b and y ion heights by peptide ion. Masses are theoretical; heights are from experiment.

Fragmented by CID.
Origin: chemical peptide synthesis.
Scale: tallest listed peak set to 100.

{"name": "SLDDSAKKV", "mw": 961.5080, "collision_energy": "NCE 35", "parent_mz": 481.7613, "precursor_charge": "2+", "peak_mz": [201.123, 223.160, 246.181, 266.676, 316.150, 324.190, 359.174, 374.276, 381.703, 423.222, 431.177, 438.245, 445.313, 518.209, 532.345, 589.246, 647.372, 717.341, 762.399, 845.436, 875.483], "int": [36, 1, 16, 2, 20, 5, 1, 7, 52, 14, 14, 18, 7, 4, 28, 8, 36, 7, 100, 13, 1], "ion": ["b2", "y4++", "y2", "y5++", "b3", "y6++", "b7++", "y3", "y7++", "b8++", "b4", "y8++", "y4", "b5", "y5", "b6", "y6", "b7", "y7", "b8", "y8"]}

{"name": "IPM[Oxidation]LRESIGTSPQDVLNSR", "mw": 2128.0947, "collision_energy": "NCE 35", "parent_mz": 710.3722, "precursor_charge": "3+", "peak_mz": [211.144, 245.143, 262.151, 314.186, 358.180, 376.194, 378.707, 416.220, 422.223, 464.746, 471.264, 478.765, 489.278, 507.276, 508.262, 557.800, 587.297, 588.346, 601.316, 627.365, 649.842, 687.355, 703.373, 713.872, 751.876, 756.407, 771.385, 820.919, 829.926, 831.432, 843.439, 877.461, 886.469, 928.485, 934.483, 956.523, 1013.545, 1015.517, 1114.593, 1116.564, 1173.586, 1201.625, 1286.670, 1373.702, 1502.745], "int": [1, 1, 4, 1, 8, 10, 1, 1, 4, 99, 8, 7, 29, 5, 31, 10, 23, 25, 32, 5, 4, 6, 29, 2, 4, 5, 24, 23, 3, 15, 11, 15, 6, 100, 5, 22, 8, 22, 13, 7, 12, 37, 5, 1, 1], "ion": ["b2", "y4++", "y2", "b5++", "b3", "y3", "b6++", "y7++", "b7++", "y8++", "b4", "b8++", "y4", "b9++", "y9++", "b10++", "y11++", "y5", "b11++", "b5", "b12++", "y13++", "y6", "b13++", "y14++", "b6", "b14++", "b15++", "y15++", "y7", "b7", "b16++", "y16++", "y8", "b17++", "b8", "b9", "y9", "b10", "y10", "y11", "b11", "y12", "y13", "y14"]}

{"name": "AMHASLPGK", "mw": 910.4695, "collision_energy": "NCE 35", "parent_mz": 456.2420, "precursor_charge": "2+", "peak_mz": [147.113, 203.085, 204.134, 206.094, 251.155, 301.187, 306.152, 340.144, 354.679, 355.203, 383.189, 411.181, 414.271, 420.723, 498.213, 501.303, 572.340, 611.297, 708.350, 709.399, 765.371, 840.440], "int": [1, 1, 2, 1, 1, 13, 1, 11, 1, 100, 1, 6, 2, 8, 2, 10, 22, 8, 1, 11, 2, 1], "ion": ["y1", "b2", "y2", "b4++", "y5++", "y3", "b6++", "b3", "b7++", "y7++", "b8++", "b4", "y4", "y8++", "b5", "y5", "y6", "b6", "b7", "y7", "b8", "y8"]}

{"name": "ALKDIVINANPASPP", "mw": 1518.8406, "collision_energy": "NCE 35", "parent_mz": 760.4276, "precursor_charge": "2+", "peak_mz": [213.123, 300.155, 313.223, 371.193, 377.247, 428.250, 434.269, 468.245, 541.334, 575.335, 582.288, 640.403, 653.325, 654.370, 668.367, 702.896, 753.487, 767.368, 867.530, 880.452, 938.567, 979.521, 1052.610, 1092.605, 1149.663, 1207.632, 1220.700, 1307.732, 1335.727, 1404.785], "int": [5, 6, 1, 1, 1, 3, 1, 15, 9, 1, 7, 17, 13, 8, 5, 27, 13, 9, 8, 14, 12, 7, 20, 1, 1, 3, 11, 100, 1, 1], "ion": ["y2", "y3", "b3", "y4", "b7++", "b4", "b8++", "y5", "b5", "b11++", "y6", "b6", "y7", "b13++", "y13++", "b14++", "b7", "y8", "b8", "y9", "b9", "y10", "b10", "y11", "b11", "y12", "b12", "b13", "y13", "b14"]}

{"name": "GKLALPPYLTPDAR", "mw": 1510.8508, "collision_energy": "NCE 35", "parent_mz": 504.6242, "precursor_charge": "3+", "peak_mz": [175.119, 181.095, 186.124, 229.622, 242.168, 246.156, 280.145, 290.694, 299.208, 336.687, 339.221, 361.183, 370.245, 418.219, 420.753, 458.236, 466.745, 477.295, 483.329, 515.272, 527.818, 559.283, 576.345, 580.382, 607.332, 633.858, 663.874, 669.377, 672.367, 677.434, 835.431, 840.498, 932.484, 953.582, 1029.536, 1054.630], "int": [1, 1, 6, 16, 1, 22, 18, 7, 2, 6, 8, 3, 5, 1, 31, 75, 3, 46, 62, 48, 100, 45, 1, 3, 3, 5, 28, 1, 18, 1, 4, 11, 3, 6, 1, 5], "ion": ["y1", "y3++", "b2", "y4++", "b5++", "y2", "y5++", "b6++", "b3", "y6++", "b7++", "y3", "b4", "y7++", "b8++", "y4", "y8++", "b9++", "b5", "y9++", "b10++", "y5", "b11++", "b6", "y11++", "b12++", "y12++", "b13++", "y6", "b7", "y7", "b8", "y8", "b9", "y9", "b10"]}

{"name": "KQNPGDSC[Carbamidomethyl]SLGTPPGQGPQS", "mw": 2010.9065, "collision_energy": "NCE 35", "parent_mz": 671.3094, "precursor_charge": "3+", "peak_mz": [234.108, 257.161, 263.143, 331.161, 364.172, 371.204, 388.183, 444.187, 468.257, 487.703, 516.241, 525.278, 544.245, 572.756, 573.263, 623.280, 640.305, 671.806, 720.333, 727.337, 767.368, 812.873, 841.384, 868.416, 887.368, 889.910, 925.437, 953.939, 974.400, 1038.521, 1087.484, 1125.553, 1144.505, 1245.553, 1285.584, 1496.680], "int": [1, 1, 1, 8, 1, 6, 9, 2, 2, 2, 5, 3, 16, 6, 6, 100, 13, 1, 2, 3, 55, 14, 11, 5, 3, 6, 12, 34, 1, 1, 2, 1, 1, 4, 1, 1], "ion": ["y2", "b2", "b5++", "y3", "b7++", "b3", "y4", "b8++", "b4", "b9++", "y5", "b5", "b10++", "b11++", "y6", "b12++", "b6", "b13++", "b14++", "b7", "y8", "b16++", "b17++", "y9", "b8", "b18++", "y10", "b19++", "b9", "y11", "b10", "y12", "b11", "b12", "y13", "b15"]}

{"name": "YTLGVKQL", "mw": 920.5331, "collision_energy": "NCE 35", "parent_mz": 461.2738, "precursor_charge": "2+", "peak_mz": [132.102, 244.166, 260.160, 265.118, 272.676, 329.218, 378.202, 379.742, 388.255, 395.727, 435.224, 487.324, 534.292, 544.345, 657.429, 662.387, 758.477, 790.446], "int": [2, 1, 6, 46, 1, 7, 5, 2, 34, 14, 5, 9, 18, 52, 100, 9, 8, 26], "ion": ["y1", "y4++", "y2", "b2", "y5++", "y6++", "b3", "y7++", "y3", "b7++", "b4", "y4", "b5", "y5", "y6", "b6", "y7", "b7"]}

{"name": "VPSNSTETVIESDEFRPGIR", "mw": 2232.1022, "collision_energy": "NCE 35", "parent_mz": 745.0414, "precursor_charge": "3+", "peak_mz": [284.160, 288.203, 345.224, 373.227, 398.203, 437.748, 442.277, 485.235, 495.262, 538.778, 586.283, 598.378, 603.299, 659.841, 709.375, 715.326, 745.447, 759.899, 816.373, 824.420, 874.944, 896.423, 915.442, 918.460, 973.461, 989.516, 1028.526, 1030.003, 1067.524, 1076.548, 1157.568, 1205.591, 1244.600, 1318.675, 1359.627, 1488.670, 1635.738], "int": [5, 1, 6, 14, 4, 17, 15, 15, 11, 24, 2, 3, 18, 22, 32, 8, 1, 50, 14, 60, 100, 7, 3, 94, 3, 1, 1, 9, 70, 3, 2, 8, 1, 1, 4, 3, 1], "ion": ["b3", "y2", "y3", "y6++", "b4", "y7++", "y4", "b5", "y8++", "y9++", "b6", "y5", "y10++", "y11++", "y12++", "b7", "y6", "y13++", "b8", "y14++", "y15++", "b16++", "b9", "y16++", "b18++", "y8", "b10", "b19++", "y19++", "y9", "b11", "y10", "b12", "y11", "b13", "b14", "b15"]}

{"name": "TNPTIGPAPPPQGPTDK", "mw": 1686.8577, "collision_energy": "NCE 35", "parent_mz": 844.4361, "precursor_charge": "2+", "peak_mz": [262.140, 313.151, 363.187, 414.198, 420.217, 460.240, 468.743, 504.261, 517.262, 527.282, 552.788, 581.299, 584.304, 637.841, 645.320, 681.357, 688.364, 736.891, 742.373, 752.394, 793.912, 839.426, 936.479, 946.499, 1007.516, 1043.552, 1104.568, 1161.590, 1171.611, 1228.632, 1274.674, 1325.685, 1375.722, 1426.733, 1472.774, 1541.759], "int": [1, 1, 1, 2, 1, 2, 1, 1, 7, 8, 1, 1, 10, 2, 6, 1, 1, 100, 2, 19, 1, 1, 41, 1, 1, 1, 35, 86, 3, 1, 5, 1, 1, 1, 1, 1], "ion": ["y2", "b3", "y3", "b4", "y8++", "y4", "y9++", "y10++", "y5", "b5", "y11++", "y12++", "b6", "y13++", "y6", "b7", "y14++", "y15++", "y7", "b8", "y16++", "y8", "y9", "b10", "y10", "b11", "y11", "y12", "b12", "b13", "y13", "b14", "y14", "b15", "y15", "b16"]}

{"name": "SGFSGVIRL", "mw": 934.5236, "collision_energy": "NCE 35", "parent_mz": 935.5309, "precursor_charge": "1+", "peak_mz": [288.203, 292.129, 379.161, 401.287, 436.183, 500.355, 535.251, 557.377, 644.409, 648.335, 791.477, 804.436, 848.499], "int": [4, 2, 2, 6, 8, 4, 37, 8, 8, 18, 9, 100, 4], "ion": ["y2", "b3", "b4", "y3", "b5", "y4", "b6", "y5", "y6", "b7", "y7", "b8", "y8"]}

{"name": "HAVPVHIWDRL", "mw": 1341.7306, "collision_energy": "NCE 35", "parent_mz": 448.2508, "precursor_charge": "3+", "peak_mz": [132.102, 202.119, 203.116, 209.103, 288.203, 295.158, 308.172, 321.180, 351.700, 377.722, 403.230, 405.224, 420.230, 469.764, 470.761, 504.293, 518.290, 528.275, 567.825, 589.309, 603.343, 606.325, 641.352, 702.393, 754.436, 839.452, 938.521, 940.515, 1035.573], "int": [4, 1, 1, 9, 7, 1, 13, 100, 9, 24, 7, 9, 26, 1, 1, 33, 21, 5, 16, 51, 14, 17, 8, 36, 1, 2, 1, 1, 1], "ion": ["y1", "y3++", "b4++", "b2", "y2", "y4++", "b3", "b6++", "y5++", "b7++", "y3", "b4", "y6++", "y7++", "b8++", "b5", "y8++", "b9++", "y9++", "y4", "y10++", "b10++", "b6", "y5", "b7", "y6", "y7", "b8", "y8"]}

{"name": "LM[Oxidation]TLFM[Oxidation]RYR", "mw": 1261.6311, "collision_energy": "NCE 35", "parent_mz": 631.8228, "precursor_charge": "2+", "peak_mz": [261.127, 321.163, 338.182, 362.174, 394.697, 451.239, 463.235, 475.258, 494.283, 501.763, 575.281, 622.327, 641.319, 769.362, 788.387, 901.471, 925.463, 1002.519, 1088.527], "int": [6, 2, 8, 4, 1, 2, 2, 6, 3, 41, 11, 100, 1, 3, 3, 1, 3, 2, 7], "ion": ["b2", "y4++", "y2", "b3", "y5++", "y6++", "b7++", "b4", "y3", "y7++", "y8++", "b5", "y4", "b6", "y5", "y6", "b7", "y7", "b8"]}

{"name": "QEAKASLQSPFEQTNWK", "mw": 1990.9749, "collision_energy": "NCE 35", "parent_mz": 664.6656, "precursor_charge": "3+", "peak_mz": [224.121, 229.124, 258.108, 329.146, 333.192, 338.674, 364.701, 403.196, 428.730, 447.235, 457.241, 472.246, 476.730, 520.772, 525.256, 528.278, 548.283, 568.772, 594.306, 615.310, 632.801, 658.828, 676.341, 689.344, 722.857, 728.394, 732.859, 768.378, 805.384, 832.426, 856.452, 932.465, 943.484, 952.452, 1040.537, 1049.505, 1136.537, 1264.596, 1316.648, 1377.680], "int": [1, 1, 3, 3, 7, 1, 3, 2, 7, 10, 1, 8, 1, 3, 100, 3, 17, 70, 4, 6, 14, 74, 17, 4, 3, 6, 2, 2, 21, 2, 13, 4, 21, 15, 1, 58, 29, 1, 1, 1], "ion": ["y3++", "b4++", "b2", "b3", "y2", "y5++", "b7++", "y6++", "b8++", "y3", "b4", "b9++", "y7++", "b10++", "y8++", "b5", "y4", "y9++", "b11++", "b6", "y10++", "b12++", "y5", "y11++", "b13++", "b7", "y12++", "y13++", "y6", "y14++", "b8", "y16++", "b9", "y7", "b10", "y8", "y9", "y10", "b12", "y11"]}

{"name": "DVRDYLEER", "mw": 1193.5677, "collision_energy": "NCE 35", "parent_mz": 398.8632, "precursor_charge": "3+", "peak_mz": [152.584, 175.119, 186.106, 215.103, 217.106, 243.619, 273.648, 304.162, 325.151, 355.179, 371.204, 381.693, 433.204, 446.214, 486.231, 490.743, 510.735, 540.278, 546.288, 649.294, 709.352, 762.378, 824.378, 891.421], "int": [1, 2, 1, 5, 4, 2, 13, 19, 11, 2, 4, 47, 100, 14, 4, 26, 1, 1, 11, 28, 1, 6, 1, 1], "ion": ["y2++", "y1", "b3++", "b2", "y3++", "b4++", "y4++", "y2", "b5++", "y5++", "b3", "b6++", "y3", "b7++", "b4", "y7++", "b8++", "y8++", "y4", "b5", "y5", "b6", "y6", "b7"]}